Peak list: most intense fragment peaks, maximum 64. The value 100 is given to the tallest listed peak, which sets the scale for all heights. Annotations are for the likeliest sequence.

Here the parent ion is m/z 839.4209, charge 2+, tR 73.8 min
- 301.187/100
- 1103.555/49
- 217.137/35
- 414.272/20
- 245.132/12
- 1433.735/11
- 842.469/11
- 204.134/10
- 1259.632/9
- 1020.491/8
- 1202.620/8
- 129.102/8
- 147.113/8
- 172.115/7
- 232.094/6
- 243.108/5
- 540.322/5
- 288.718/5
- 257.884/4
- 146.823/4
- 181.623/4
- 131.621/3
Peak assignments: 147.11: y1 +K, 204.13: y2 +G, 301.19: y3 +P, 414.27: y4 +L, 842.47: y8, 1103.56: y10 +C[Carbamidomethyl]T, 1202.62: y11 +V, 1259.63: y12 +G, 245.13: b2 +ML, 129.10: y1-H2O, 217.14: a2, 232.09: int SSG
Peptide: MLSSGVC[Carbamidomethyl]TSNVQLPGK, probability 99%
Theoretical neutral mass: 1676.8226 Da
Explained intensity: 83%
Bonds covered: 9 of 15
Organism: Mus musculus
Neutral mass: 1676.827 Da
Order not fixed by the main ion series: M1-L2, C7-T8, S9-Q12

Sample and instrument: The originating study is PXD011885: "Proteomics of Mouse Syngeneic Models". Derived from Mus musculus. Protease: trypsin. Run on Q Exactive, fragmented with HCD.